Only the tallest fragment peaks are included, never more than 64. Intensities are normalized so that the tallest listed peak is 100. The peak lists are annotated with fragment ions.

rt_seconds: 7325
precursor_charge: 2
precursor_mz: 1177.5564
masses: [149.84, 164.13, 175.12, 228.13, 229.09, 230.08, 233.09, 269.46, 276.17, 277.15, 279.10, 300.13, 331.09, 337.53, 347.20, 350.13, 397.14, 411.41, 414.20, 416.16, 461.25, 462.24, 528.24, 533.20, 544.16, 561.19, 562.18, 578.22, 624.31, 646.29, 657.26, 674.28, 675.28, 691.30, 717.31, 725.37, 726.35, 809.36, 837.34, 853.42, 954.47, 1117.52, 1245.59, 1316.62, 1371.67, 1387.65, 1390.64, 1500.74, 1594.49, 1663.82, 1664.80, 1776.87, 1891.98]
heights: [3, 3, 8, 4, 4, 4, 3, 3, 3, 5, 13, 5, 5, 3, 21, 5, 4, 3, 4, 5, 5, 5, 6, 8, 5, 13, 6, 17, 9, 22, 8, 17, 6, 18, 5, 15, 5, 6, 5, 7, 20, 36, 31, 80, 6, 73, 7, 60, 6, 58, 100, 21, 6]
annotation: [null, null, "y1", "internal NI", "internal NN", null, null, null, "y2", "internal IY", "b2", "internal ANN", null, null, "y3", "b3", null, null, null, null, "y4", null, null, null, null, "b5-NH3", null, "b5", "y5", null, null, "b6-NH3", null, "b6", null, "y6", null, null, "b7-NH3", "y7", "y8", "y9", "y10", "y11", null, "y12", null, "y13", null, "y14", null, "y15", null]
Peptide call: YDANNIYLAAQYTQTYNATR (very high)
Formula: C104H152N28O35; Theoretical neutral mass: 2353.0975 Da; Bonds covered: 17 of 19; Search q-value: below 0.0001; Source protein: Outer membrane porin C (ompC, Q8XE41); Position in protein: 244-263; Protein's organism: Escherichia coli

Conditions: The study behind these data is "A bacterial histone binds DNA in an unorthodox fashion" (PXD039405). Sample conditions: organism: Bdellovibrio bacteriovorus; material: cells; extract: whole cell extract; method: Q Exactive, HCD, 120 min gradient. The enzyme used for digestion was trypsin. Fragmentation used: HCD.